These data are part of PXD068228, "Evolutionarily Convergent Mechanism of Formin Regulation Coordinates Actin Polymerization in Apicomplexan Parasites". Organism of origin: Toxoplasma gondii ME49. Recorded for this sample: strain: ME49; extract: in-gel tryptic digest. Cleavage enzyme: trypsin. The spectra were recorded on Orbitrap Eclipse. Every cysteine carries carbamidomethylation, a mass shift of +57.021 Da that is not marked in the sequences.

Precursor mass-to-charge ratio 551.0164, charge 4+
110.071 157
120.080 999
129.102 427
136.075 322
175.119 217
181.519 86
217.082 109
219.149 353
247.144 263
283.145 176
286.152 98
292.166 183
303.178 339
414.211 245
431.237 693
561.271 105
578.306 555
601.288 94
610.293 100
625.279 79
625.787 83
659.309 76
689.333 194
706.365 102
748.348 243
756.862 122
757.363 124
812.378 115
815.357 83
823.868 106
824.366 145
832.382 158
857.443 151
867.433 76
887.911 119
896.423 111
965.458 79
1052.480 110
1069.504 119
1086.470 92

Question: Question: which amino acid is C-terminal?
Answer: Arginine [R].

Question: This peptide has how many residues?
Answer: Residue count: 17.

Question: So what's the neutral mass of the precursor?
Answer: 2200.036 Da. Working: subtract the proton mass 1.00728 from the m/z, then multiply by 4.

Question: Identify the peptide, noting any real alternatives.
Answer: VFYKVDDQHSFEQFQQR
Probability: 99%

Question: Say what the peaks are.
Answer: 120.080 = imm(F); 431.237 = y3; 578.306 = y4; 219.149 = a2; 303.178 = y2; 136.075 = imm(Y); 247.144 = b2; 414.211 = y3-NH3; 748.348 = b12²⁺; 175.119 = y1; 689.333 = y5-NH3; 292.166 = internal YK; 832.382 = y13²⁺; 110.071 = imm(H); 824.366 = y13-NH3²⁺ M+1; 1069.504 = y8; 887.911 = y14-NH3²⁺; 812.378 = b13²⁺; 896.423 = y14²⁺; 1052.480 = y8-NH3; 823.868 = y13-NH3²⁺; 561.271 = y4-NH3; 706.365 = y5; 610.293 = b10²⁺; 286.152 = y2-NH3; 601.288 = b10-H2O²⁺; 965.458 = y7-NH3; 659.309 = y10-NH3²⁺; 867.433 = b7

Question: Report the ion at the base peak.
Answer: Peak m/z 120.080 -> imm(F): the immonium ion of phenylalanine.

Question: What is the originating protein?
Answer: Sin3-associated polypeptide SAP18 (SAP18, S8F3I3), residues 500 to 516.